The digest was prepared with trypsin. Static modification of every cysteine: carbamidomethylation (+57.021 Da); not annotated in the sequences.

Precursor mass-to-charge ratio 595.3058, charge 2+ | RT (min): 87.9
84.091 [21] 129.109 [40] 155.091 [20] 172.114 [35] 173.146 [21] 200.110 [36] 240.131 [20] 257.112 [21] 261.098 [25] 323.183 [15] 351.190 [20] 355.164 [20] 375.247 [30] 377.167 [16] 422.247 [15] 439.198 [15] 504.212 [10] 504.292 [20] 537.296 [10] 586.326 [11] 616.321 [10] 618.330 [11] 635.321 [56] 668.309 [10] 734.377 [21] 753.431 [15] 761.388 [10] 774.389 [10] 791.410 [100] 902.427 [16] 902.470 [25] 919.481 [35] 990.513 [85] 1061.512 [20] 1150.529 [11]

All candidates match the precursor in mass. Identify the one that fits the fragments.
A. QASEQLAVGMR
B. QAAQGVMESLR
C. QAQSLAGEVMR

B, i.e. QAAQGVMESLR. Series b and y, matched ions: 1 for A, 5 for B and 1 for C.

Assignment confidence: 99%
Identified fragments:
- b5-NH3, 439.20
- y5, 635.32
- b7-H2O, 668.31
- y6, 734.38
- y7-NH3, 774.39
- y7, 791.41
- y8-NH3, 902.43
- y8, 919.48
- y9, 990.51